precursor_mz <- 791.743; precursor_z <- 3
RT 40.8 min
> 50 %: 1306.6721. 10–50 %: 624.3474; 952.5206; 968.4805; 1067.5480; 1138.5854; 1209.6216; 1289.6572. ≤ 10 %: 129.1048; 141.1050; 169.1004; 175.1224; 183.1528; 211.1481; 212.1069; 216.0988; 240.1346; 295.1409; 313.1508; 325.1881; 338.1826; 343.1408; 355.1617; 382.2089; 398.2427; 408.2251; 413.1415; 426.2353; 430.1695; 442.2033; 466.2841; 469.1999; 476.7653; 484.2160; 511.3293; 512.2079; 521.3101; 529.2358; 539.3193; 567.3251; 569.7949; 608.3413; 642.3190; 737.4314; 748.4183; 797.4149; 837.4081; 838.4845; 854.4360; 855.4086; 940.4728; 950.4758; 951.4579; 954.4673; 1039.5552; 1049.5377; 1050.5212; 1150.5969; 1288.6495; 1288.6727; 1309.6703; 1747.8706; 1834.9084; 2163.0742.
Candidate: LPNTLSGGGGNVPAADNTLGTKYR
Confidence: 99%
PTMs: none | Chemical formula: C101H165N31O35 | Share of listed intensity explained: 81% | Backbone bonds with an ion: 18 of 23 | Protein: IPTL-CTERM protein sorting domain-containing protein (MELA_00855, A0A564ZIL9) | Residues: 150-173 | Observed mass: 2372.207 Da | Stretches of unproven order: L1-P2, T21-K22, Y23-R24
Matched peaks:
y2 +YR	338.1826
y4 +TK	567.3251
y5 +G	624.3474
y6 +L	737.4314
y7 +T	838.4845
y8 +N	952.5206
y8++	476.7653
y10 +AD	1138.5854
y10++	569.7949
y11 +A	1209.6216
y18	1747.8706
y19 +S	1834.9084
y22 +NTL	2163.0742
b3 +LPN	325.1881
b4 +T	426.2353
b5 +L	539.3193
b9	797.4149
b10 +G	854.4360
b11 +N	968.4805
b12 +V	1067.5480
b15 +PAA	1306.6721
b4-H2O	408.2251
b5-H2O	521.3101
b6-H2O	608.3413
b10-NH3	837.4081
b11-H2O	950.4758
b11-NH3	951.4579
b12-H2O	1049.5377
b12-NH3	1050.5212
b15-H2O	1288.6727
b15-NH3	1289.6572
a4	398.2427
a12	1039.5552
NT internal	216.0988
PAA internal	240.1346
PNT-H2O internal	295.1409
PNT internal	313.1508
PAAD internal	355.1617
NVPA internal	382.2089

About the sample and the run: Organism(s): Candidatus Methylomirabilis lanthanidiphila. The study asks what gives Methylomirabilis lanthanidiphila its polygonal cell shape and identifies its surface layer (S-layer) protein. S-layer patches were enriched from an anaerobic methane-oxidizing bioreactor enrichment culture by SDS boiling and ultracentrifugation, then digested in solution and analysed by shotgun proteomics, including a check for glycosylation. Protease: trypsin. The instrument was Q Exactive.